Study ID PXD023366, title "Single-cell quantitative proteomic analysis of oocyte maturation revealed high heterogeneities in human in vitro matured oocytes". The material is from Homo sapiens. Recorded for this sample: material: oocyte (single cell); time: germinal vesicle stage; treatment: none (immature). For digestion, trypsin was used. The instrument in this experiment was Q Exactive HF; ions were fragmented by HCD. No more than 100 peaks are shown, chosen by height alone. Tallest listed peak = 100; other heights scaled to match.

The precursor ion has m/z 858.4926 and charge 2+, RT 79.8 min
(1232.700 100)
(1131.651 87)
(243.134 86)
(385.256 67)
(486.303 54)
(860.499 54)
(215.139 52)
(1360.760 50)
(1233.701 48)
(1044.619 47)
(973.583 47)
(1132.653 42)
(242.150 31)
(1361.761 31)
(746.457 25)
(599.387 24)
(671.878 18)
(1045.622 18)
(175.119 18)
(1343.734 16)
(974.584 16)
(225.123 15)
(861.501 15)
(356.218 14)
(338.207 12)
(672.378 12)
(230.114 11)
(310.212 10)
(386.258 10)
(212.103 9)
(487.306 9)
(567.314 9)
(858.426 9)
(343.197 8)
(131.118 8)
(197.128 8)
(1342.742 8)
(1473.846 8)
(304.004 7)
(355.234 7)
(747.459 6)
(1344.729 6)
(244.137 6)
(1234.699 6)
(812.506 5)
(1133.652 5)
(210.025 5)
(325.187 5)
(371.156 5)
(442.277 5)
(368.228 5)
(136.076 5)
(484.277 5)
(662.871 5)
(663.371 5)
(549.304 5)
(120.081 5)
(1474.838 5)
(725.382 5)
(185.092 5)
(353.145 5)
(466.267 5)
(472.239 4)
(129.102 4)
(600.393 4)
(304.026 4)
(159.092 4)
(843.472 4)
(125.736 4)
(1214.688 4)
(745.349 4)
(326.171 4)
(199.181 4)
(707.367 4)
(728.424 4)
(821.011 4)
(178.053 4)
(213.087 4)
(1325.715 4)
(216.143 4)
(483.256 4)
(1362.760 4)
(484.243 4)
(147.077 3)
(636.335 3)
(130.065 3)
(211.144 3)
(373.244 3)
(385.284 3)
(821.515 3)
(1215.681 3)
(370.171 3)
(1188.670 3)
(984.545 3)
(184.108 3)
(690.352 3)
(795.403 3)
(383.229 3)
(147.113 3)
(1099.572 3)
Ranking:
#1 ELIQTSALNFLTPLR: 99%
Mods: none; Chemical formula: C78H130N20O23; Precursor mass error: +5.2 ppm; Share of listed intensity explained: 86%; Bonds covered: 12 of 14; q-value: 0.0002; Protein match: Endophilin-B1 (SH3GLB1, Q9Y371); Position in protein: 134-148; Measured neutral mass: 1714.971 Da; Order not shown by the fragments: E1-L2, P13-L14
Peak annotations: 175.119 [y1], 385.256 [y3], 486.303 [y4], 599.387 [y5], 746.457 [y6], 860.499 [y7], 973.583 [y8], 1044.619 [y9], 1131.651 [y10], 1232.700 [y11], 1360.760 [y12], 1473.846 [y13], 243.134 [b2], 356.218 [b3], 484.277 [b4], 368.228 [y3-17], 843.472 [y7-17], 1214.688 [y11-18], 1342.742 [y12-18], 1343.734 [y12-17], 671.878 [y12-18^2], 728.424 [y13-18^2], 225.123 [b2-18], 338.207 [b3-18], 466.267 [b4-18], 567.314 [b5-18], 725.382 [b7-18], 1099.572 [b10-18], 215.139 [a2], 211.144 [internal PL], 212.103 [internal QT-18], 230.114 [internal QT], 242.150 [internal IQ], 325.187 [internal IQT-18], 343.197 [internal IQT], 355.234 [internal LIQ], 120.081 [Imm-F], 216.143 [a2 isotope], 244.137 [b2 isotope], 386.258 [y3 isotope], 487.306 [y4 isotope], 600.393 [y5 isotope], 672.378 [y12-18^2 isotope], 747.459 [y6 isotope], 861.501 [y7 isotope], 974.584 [y8 isotope], 1045.622 [y9 isotope], 1132.653 [y10 isotope], 1133.652 [y10 2nd isotope], 1215.681 [y11-18 isotope], 1233.701 [y11 isotope], 1234.699 [y11 2nd isotope], 1344.729 [y12-17 isotope], 1361.761 [y12 isotope], 1362.760 [y12 2nd isotope], 1474.838 [y13 isotope]